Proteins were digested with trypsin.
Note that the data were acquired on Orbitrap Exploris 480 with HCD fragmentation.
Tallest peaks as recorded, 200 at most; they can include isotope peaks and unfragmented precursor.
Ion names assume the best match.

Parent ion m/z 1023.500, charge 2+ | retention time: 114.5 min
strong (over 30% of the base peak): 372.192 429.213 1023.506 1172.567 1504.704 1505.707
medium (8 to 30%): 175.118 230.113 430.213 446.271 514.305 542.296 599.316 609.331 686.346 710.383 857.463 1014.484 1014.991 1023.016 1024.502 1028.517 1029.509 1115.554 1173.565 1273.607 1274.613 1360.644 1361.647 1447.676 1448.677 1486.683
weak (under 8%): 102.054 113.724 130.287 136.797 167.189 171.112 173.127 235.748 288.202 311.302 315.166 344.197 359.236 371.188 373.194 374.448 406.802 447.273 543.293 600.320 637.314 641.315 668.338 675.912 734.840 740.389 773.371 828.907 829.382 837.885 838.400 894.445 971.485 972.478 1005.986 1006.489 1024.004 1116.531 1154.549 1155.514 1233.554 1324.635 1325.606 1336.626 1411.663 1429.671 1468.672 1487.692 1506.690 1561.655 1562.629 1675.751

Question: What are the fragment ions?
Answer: y1 +R 175.118, y2 +L 288.202, y3 +A 359.236, y4 +S 446.271, y5 +Y 609.331, y6 +T 710.383, y7 +F 857.463, y8 +N 971.485, y9 +G 1028.517, y10 +S 1115.554, y11 +G 1172.567, y12 +T 1273.607, y12(2+) 637.314, y13 +S 1360.644, y14 +S 1447.676, y15 +G 1504.704, y18(2+) +IGL 894.445, b3 +[-17.0265]-QFI 372.192, b4 +G 429.213, b5 +L 542.296, b6 +G 599.316, b7 +S 686.346, b8 +S 773.371, b14 1336.626, y11-H2O 1154.549, y14-H2O 1429.671, y15-H2O 1486.683, y17-H2O(2+) 828.907, y17-NH3(2+) 829.382, b7-H2O 668.338, a3 344.197, a5 514.305, precursor-H2O(2+) 1014.484, internal-IG 171.112, internal-GLGS 315.166, b3 isotope 373.194, b4 isotope 430.213, y4 isotope 447.273, b6 isotope 600.320, precursor-H2O(2+) isotope 1014.991, y11 isotope 1173.565, y12 isotope 1274.613, y13 isotope 1361.647, y14 isotope 1448.677, y15-H2O isotope 1487.692, y15 isotope 1505.707

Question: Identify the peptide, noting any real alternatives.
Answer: [-17.0265]-QFIGLGSSTGSGNFTYSALR
Estimated probability: 99%

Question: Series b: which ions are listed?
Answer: b3, b4, b5, b6, b7, b8 and b14.